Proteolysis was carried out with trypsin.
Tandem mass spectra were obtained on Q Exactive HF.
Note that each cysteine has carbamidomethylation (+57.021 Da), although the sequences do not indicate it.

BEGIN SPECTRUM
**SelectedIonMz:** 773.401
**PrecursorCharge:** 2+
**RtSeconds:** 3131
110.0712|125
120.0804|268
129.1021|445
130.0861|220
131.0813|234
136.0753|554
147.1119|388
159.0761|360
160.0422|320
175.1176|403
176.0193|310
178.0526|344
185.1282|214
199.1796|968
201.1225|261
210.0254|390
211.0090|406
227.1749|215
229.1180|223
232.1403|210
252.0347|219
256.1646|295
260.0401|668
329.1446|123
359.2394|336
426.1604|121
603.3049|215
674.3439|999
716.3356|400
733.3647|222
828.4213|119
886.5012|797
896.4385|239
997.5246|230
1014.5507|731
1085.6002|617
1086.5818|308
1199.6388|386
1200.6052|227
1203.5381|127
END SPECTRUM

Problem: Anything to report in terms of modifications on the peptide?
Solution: No.

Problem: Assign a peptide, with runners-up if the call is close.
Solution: SASTNAQLVAEDIAR
How sure: 0.90
Next best: none

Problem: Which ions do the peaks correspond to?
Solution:
a2: 131.08
b2: 159.08
y1: 175.12
b4-H2O: 329.14
y3: 359.24
y5: 603.30
y6: 674.34
y8: 886.50
y9-NH3: 997.52
y9: 1014.55
y10: 1085.60
y11: 1199.64

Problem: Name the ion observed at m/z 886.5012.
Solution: The m/z 886.5012 peak is y8, meaning the last 8 residues (LVAEDIAR), charge 1+.